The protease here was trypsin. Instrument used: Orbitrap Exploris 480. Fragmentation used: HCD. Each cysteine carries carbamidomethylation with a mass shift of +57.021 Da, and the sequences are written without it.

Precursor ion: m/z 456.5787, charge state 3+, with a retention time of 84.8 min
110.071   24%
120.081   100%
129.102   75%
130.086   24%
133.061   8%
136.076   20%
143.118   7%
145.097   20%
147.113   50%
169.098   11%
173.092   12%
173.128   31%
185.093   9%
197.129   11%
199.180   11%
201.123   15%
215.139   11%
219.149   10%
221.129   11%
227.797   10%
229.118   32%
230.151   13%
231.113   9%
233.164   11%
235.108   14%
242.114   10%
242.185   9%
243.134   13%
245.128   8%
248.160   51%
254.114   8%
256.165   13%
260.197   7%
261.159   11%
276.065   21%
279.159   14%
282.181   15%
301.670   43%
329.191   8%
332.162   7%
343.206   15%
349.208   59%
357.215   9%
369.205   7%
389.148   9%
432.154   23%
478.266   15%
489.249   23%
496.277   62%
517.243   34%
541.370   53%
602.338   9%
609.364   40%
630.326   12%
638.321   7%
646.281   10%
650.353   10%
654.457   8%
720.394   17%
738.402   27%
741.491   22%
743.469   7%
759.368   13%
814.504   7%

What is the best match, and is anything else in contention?
- LKDCIELFTTK, 0.99

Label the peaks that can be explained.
[(120.081, "imm F"), (129.102, "y1-18"), (130.086, "y1-17"), (147.113, "y1"), (215.139, "internal IE-28"), (230.151, "y2-18"), (233.164, "internal LF-28"), (242.185, "b2"), (243.134, "internal IE"), (248.160, "y2"), (261.159, "internal LF"), (276.065, "internal DC"), (349.208, "y3"), (357.215, "b3"), (389.148, "internal DCI"), (478.266, "y4-18"), (489.249, "a4"), (496.277, "y4"), (517.243, "b4"), (609.364, "y5"), (630.326, "b5"), (720.394, "y6-18"), (738.402, "y6"), (759.368, "b6")]

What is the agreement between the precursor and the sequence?
The theoretical value, m/z 456.5795, yields a relative error of -1.7 ppm.

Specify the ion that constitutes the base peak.
Peak m/z 120.081 -> imm F: the immonium ion of phenylalanine.

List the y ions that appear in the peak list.
y1, y2, y3, y4, y5 and y6.